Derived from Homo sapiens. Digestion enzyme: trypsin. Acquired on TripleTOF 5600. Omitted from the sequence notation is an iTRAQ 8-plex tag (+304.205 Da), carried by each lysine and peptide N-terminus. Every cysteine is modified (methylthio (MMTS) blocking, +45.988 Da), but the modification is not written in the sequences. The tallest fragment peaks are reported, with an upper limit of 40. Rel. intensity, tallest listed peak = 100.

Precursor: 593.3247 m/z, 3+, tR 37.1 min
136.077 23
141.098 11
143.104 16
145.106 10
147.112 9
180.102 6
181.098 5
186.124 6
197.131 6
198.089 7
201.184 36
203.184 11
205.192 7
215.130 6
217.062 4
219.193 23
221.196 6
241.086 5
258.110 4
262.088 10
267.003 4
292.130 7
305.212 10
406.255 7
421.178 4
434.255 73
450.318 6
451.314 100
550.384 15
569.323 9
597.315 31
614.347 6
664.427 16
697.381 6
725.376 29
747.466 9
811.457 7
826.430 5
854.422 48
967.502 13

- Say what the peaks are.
  imm(Y) (136.077), int(QE) (258.110), int(YQ) (292.130), cleaved tag (305.212), a1 (406.255), b1 (434.255), y1 (451.314), y2 (550.384), a2 (569.323), b2 (597.315), y3 (664.427), a3 (697.381), b3 (725.376), y4-CH4SO (747.466), y4 (811.457), b4 (854.422), b5 (967.502)

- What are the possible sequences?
  EYQELM[Oxidation]NVK, probability 0.99

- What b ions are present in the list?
  b1, b2, b3, b4 and b5.

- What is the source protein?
  Keratin, type II cytoskeletal 6A (KRT6A, P02538), residues 447 to 455; the same sequence is also encoded elsewhere (other genes: 3).

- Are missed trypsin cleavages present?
  The peptide contains none.

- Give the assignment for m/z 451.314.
  At m/z 451.314 the ion is y1, which denotes the last residue (K), charge 1+.